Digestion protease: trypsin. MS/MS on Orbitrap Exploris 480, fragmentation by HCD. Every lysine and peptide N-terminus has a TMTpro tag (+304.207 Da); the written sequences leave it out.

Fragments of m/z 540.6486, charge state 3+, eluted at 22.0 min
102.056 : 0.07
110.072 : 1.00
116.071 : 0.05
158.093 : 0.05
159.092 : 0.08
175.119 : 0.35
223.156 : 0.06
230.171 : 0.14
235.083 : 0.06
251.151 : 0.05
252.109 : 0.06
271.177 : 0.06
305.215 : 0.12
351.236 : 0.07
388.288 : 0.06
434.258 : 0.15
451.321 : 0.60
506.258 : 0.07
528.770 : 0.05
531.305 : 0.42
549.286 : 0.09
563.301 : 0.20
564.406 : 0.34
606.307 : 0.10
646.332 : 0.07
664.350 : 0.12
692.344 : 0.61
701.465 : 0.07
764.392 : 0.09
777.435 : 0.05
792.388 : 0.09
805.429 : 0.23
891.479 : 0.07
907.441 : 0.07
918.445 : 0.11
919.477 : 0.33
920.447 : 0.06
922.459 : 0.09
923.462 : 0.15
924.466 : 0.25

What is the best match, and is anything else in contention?
* EEEINHLK	0.99

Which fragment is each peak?
E immonium	102.056
H immonium	110.072
internal HL-CO	223.156
internal HL	251.151
internal NH	252.109
tag ion	305.215
y3(2+)	351.236
b1	434.258
y1	451.321
b6(2+)	528.770
b2	563.301
y2	564.406
a3	664.350
b3	692.344
y3	701.465
a4	777.435
b4	805.429
a5	891.479
b5	919.477